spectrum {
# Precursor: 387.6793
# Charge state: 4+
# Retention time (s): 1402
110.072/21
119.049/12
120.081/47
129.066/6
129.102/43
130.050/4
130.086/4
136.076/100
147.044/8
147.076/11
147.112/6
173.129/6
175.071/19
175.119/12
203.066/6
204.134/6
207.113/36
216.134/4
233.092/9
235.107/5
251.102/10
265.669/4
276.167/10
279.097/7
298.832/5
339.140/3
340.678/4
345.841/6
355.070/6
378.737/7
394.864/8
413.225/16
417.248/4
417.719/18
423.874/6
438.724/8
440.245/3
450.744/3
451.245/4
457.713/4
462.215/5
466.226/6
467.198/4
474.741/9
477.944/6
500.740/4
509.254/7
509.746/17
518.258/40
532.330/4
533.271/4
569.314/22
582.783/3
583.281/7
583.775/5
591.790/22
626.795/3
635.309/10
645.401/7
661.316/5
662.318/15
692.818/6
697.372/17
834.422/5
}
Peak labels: [(175.119, "y1"), (276.167, "y2"), (413.225, "y3"), (207.113, "y3^2"), (569.314, "y5"), (697.372, "y6"), (417.719, "y7^2"), (474.741, "y8^2"), (518.258, "y9^2"), (345.841, "y9^3"), (591.790, "y10^2"), (394.864, "y10^3"), (635.309, "y11^2"), (423.874, "y11^3"), (692.818, "y12^2"), (462.215, "y12^3"), (279.097, "b2"), (340.678, "y6-NH3^2"), (466.226, "y8-NH3^2"), (509.254, "y9-H2O^2"), (509.746, "y9-NH3^2"), (582.783, "y10-H2O^2"), (583.281, "y10-NH3^2"), (626.795, "y11-NH3^2"), (251.102, "a2"), (175.071, "DS-CO internal"), (203.066, "DS internal"), (235.107, "SF internal"), (339.140, "SNH internal"), (467.198, "SNHQ internal"), (110.072, "imm(H)"), (120.081, "imm(F)"), (136.076, "imm(Y)")]
Rank 1: YDSFSNHQGVHTR
P(correct): 0.99
Formula: C66H94N22O22
Backbone bonds with an ion: 11 of 12
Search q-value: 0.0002
Protein match: Zinc finger protein 552 (ZNF552, Q9H707)
Protein positions: 252-264
Protein's organism: Homo sapiens
Residues whose order the peaks leave open: G9-V10

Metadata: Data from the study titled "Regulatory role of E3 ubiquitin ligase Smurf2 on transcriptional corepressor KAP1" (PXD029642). The sample derives from Homo sapiens. HEK293T cells co-transfected (PEI); NP-40 lysis; anti-FLAG (or anti-MYC) immunoprecipitation; urea elution; LC-MS/MS on Q Exactive; Proteome Discoverer searches including GlyGly (ubiquitin remnant) and phospho modifications. The sample: strain: HEK293T; material: cells; genotype: FLAG-KAP1 overexpression. Enzyme used for proteolysis: trypsin. Spectra were recorded on Q Exactive using HCD fragmentation.